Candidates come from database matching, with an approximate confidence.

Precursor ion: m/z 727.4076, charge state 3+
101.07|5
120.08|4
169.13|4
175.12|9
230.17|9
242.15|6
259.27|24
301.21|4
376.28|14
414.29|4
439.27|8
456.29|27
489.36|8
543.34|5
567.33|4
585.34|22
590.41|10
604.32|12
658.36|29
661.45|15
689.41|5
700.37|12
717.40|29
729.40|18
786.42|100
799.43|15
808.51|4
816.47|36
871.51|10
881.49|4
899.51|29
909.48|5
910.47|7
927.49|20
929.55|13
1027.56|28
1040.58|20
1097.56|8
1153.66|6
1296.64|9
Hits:
1) (tmt)-ALEDAGIQIIQVDEPALR - 99%
Mods: a TMT 6/10/11-plex tag on the N-terminus; Theoretical neutral mass: 2179.2051 Da; Mass error: -1.9 ppm; Backbone bonds with an ion: 15 of 17; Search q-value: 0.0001; Protein match: 5-methyltetrahydropteroyltriglutamate--homocysteine methyltransferase (metE, P80877); Measured neutral mass: 2179.201 Da; Residues the ladder does not order: P15-L17
Labelled peaks:
ion	m/z
y1+	175.12
y4+	456.29
y5+	585.34
y6+	700.37
y7+	799.43
y8+	927.49
y9+	1040.58
y10+	1153.66
b1+	301.21
b2+	414.29
b3+	543.34
b4+	658.36
b5+	729.40
b6+	786.42
b7+	899.51
b8+	1027.56
y4-NH3+	439.27
y5-H2O+	567.33
y8-H2O+	909.48
y8-NH3+	910.47
a7+	871.51
internal IQ	242.15
Imm-Q	101.07
tag ion	230.17
Likely also present: (tmt)-EASSLVLVDDNFATIK(tmt) [z=3] - y1+ 376.28, y2+ 489.36, y3+ 590.41, b4+ 604.32, y4+ 661.45, b5+ 717.40, y5+ 808.51, b6+ 816.47, b7+ 929.55

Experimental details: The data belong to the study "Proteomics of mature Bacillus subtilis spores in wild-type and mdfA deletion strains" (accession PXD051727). Sample origin: Bacillus subtilis PY79. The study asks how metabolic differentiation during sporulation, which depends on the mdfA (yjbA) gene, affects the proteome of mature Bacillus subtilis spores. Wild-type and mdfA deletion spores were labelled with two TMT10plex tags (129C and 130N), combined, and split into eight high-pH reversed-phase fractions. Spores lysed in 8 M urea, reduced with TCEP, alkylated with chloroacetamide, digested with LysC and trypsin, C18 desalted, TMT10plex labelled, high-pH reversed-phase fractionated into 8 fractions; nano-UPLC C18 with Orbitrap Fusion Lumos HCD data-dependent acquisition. The proteins were cleaved with trypsin.